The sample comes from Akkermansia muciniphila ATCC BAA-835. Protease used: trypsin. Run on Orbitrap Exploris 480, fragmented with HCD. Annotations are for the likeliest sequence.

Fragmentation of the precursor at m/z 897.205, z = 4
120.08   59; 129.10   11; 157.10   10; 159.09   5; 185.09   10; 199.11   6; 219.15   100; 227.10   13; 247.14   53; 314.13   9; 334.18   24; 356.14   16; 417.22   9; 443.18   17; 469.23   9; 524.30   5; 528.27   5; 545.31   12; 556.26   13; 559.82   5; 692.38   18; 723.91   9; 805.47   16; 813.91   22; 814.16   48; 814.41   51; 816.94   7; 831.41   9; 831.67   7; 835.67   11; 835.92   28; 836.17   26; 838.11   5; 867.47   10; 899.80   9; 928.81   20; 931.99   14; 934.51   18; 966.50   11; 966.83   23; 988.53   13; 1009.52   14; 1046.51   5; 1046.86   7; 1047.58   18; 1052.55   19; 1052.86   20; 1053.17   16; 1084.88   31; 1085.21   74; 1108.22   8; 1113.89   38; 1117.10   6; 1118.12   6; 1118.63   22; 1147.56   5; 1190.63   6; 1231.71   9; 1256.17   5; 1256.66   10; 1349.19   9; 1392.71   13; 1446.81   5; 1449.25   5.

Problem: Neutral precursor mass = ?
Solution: (m/z − 1.00728) × 4 = 3584.791 Da.

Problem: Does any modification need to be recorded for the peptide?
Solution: The answer is no.

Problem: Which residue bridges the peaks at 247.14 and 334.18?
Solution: The gap is 87.04, which matches serine (S), residue mass 87.03.

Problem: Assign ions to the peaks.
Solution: y4 = 417.22; y5 = 545.31; y6 = 692.38; y7 = 805.47; y8 = 934.51; y9++ = 524.30; y10 = 1118.63; y10++ = 559.82; y11 = 1231.71; y13 = 1446.81; y13++ = 723.91; y14++ = 816.94; y15++ = 867.47; y16++ = 931.99; y17++ = 988.53; y19++ = 1117.10; y20++ = 1190.63; y21++ = 1256.17; y23++ = 1349.19; y23+++ = 899.80; y24++ = 1392.71; y24+++ = 928.81; y25++ = 1449.25; y25+++ = 966.50; y26+++ = 1009.52; y28+++ = 1084.88; y28++++ = 813.91; y29+++ = 1113.89; y29++++ = 835.67; b2 = 247.14; b3 = 334.18; a2 = 219.15; internal SP-CO = 157.10; internal SP = 185.09; internal PE-CO = 199.11; internal PE = 227.10; internal SPE = 314.13; internal PEE = 356.14; internal SPEE = 443.18; internal PEEL = 469.23; internal PEELS = 556.26; imm. F = 120.08; imm. W = 159.09; y28++++ iso1 = 814.16; y28++++ iso2 = 814.41; y29++++ iso1 = 835.92; y29++++ iso2 = 836.17; y25+++ iso1 = 966.83; y28+++ iso1 = 1085.21

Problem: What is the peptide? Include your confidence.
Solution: FVSPEELSGEMFEKLETWSQLALELFKNRGA (99%)